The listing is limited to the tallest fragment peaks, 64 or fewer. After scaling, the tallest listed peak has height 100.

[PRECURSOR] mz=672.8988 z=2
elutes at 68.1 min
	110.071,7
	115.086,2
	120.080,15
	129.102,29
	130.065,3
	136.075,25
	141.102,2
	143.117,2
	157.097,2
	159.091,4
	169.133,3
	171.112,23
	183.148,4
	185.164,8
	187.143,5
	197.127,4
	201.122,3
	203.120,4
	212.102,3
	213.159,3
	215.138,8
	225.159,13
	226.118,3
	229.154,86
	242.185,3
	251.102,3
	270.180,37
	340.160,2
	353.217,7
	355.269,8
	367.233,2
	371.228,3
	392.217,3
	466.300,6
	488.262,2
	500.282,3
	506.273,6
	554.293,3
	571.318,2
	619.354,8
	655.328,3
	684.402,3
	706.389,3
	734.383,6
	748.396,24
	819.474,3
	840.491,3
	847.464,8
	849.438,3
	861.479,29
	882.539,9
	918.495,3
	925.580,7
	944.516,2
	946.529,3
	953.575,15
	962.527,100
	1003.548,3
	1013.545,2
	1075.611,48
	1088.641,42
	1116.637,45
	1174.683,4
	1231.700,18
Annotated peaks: 229.154 y2 +PL, 392.217 y3 +Y, 619.354 y5 +RA, 748.396 y6 +E, 861.479 y7 +I, 962.527 y8 +T, 1075.611 y9 +I, 1174.683 y10 +V, 1231.700 y11 +G, 171.112 b2 +IG, 270.180 b3 +V, 882.539 b8, 953.575 b9 +A, 1116.637 b10 +Y, 944.516 y8-H2O, 466.300 b5-H2O, 143.117 a2, 242.185 a3, 925.580 a9, 1088.641 a10, 129.102 int(GV-CO), 157.097 int(GV), 185.164 int(VI-CO), 187.143 int(IT-CO), 197.127 int(IT-H2O), 213.159 int(VI), 215.138 int(IT), 371.228 int(GVIT), 488.262 int(RAYP), 500.282 int(TIER), 136.075 immonium Y
Best hit: IGVITIERAYPL (99%)
Mods: none; Calculated mass: 1343.7813 Da; Share of listed intensity explained: 81%; Bonds covered: 10 of 11; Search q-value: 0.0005; Protein match: Sodium-dependent phosphate transport protein 2B (SLC34A2, O95436); Taxon: Homo sapiens; Measured neutral mass: 1343.783 Da; Residues whose order the peaks leave open: P11-L12

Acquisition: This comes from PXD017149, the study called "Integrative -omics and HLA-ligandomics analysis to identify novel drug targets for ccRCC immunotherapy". Organism(s): Homo sapiens. Sample conditions: material: tumor tissue; clinical group: clear cell renal cell carcinoma; extract: HLA class II peptides (Tü39 and L243 immunoprecipitation). Enzyme: none (no digestion step). Instrument: LTQ Orbitrap; fragmentation: HCD.